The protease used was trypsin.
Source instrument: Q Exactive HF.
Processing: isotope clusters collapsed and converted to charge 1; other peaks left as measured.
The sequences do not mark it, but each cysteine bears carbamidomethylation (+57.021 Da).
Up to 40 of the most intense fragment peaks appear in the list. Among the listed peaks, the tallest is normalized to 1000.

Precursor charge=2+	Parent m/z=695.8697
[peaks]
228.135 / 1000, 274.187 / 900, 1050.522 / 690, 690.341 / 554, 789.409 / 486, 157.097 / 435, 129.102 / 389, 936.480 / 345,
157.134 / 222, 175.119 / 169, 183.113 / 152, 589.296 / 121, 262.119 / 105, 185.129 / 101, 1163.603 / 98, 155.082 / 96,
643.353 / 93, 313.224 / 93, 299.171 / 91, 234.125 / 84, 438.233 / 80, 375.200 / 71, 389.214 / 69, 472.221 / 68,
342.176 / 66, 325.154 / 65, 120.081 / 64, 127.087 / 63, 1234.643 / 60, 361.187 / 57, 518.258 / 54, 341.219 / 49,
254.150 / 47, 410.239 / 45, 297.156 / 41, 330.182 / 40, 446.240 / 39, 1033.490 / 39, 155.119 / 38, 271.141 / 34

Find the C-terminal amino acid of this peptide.
R, that is, arginine.

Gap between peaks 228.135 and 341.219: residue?
Measured gap 113.084 versus residue mass 113.084: a match to leucine or isoleucine (L/I).

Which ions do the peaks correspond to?
| m/z | ion |
|---|---|
| 175.119 | y_1 |
| 274.187 | y_2 |
| 389.214 | y_3 |
| 518.258 | y_4 |
| 589.296 | y_5 |
| 690.341 | y_6 |
| 789.409 | y_7 |
| 936.480 | y_8 |
| 1050.522 | y_9 |
| 1163.603 | y_10 |
| 1234.643 | y_11 |
| 157.097 | b_2 |
| 228.135 | b_3 |
| 341.219 | b_4 |
| 1033.490 | y_9-17 |
| 438.233 | b_5-17 |
| 129.102 | a_2 |
| 313.224 | a_4 |
| 157.134 | internal-AI-28 |
| 185.129 | internal-AI |
| 234.125 | internal-NF-28 |
| 262.119 | internal-NF |
| 299.171 | internal-AIN |
| 361.187 | internal-NFV |
| 375.200 | internal-INF |
| 446.240 | internal-AINF |
| 120.081 | imm(F) |

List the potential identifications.
GVAINFVTAEDVR (prob. 0.99)

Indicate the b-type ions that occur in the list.
b2, b3 and b4.

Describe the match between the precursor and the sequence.
The calculated m/z is 695.8699, so the error is -0.3 ppm.